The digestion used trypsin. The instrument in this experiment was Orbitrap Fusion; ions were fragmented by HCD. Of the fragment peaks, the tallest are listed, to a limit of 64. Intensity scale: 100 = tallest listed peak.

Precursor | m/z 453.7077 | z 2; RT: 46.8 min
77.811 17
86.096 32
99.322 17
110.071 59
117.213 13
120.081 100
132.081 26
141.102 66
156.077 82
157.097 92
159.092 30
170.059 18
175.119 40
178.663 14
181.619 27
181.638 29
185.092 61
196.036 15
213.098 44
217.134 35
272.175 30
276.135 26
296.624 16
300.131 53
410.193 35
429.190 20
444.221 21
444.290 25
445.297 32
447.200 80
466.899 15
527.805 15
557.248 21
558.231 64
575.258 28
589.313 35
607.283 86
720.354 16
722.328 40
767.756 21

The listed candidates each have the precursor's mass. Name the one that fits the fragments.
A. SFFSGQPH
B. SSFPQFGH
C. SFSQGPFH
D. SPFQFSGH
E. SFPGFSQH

Selected: D, SPFQFSGH. Looking at matched b and y ions, we get 2 for A, 3 for B, 2 for C, 9 for D and 3 for E.

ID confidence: 0.99
Annotated peaks: 110.071 -> immonium H, 120.081 -> immonium F, 156.077 -> y1+, 157.097 -> a2+, 185.092 -> b2+, 213.098 -> y2+, 276.135 -> internal FQ, 300.131 -> y3+, 410.193 -> y7++, 429.190 -> y4-H2O+, 447.200 -> y4+, 557.248 -> y5-H2O+, 558.231 -> y5-NH3+, 575.258 -> y5+, 607.283 -> b5+, 722.328 -> y6+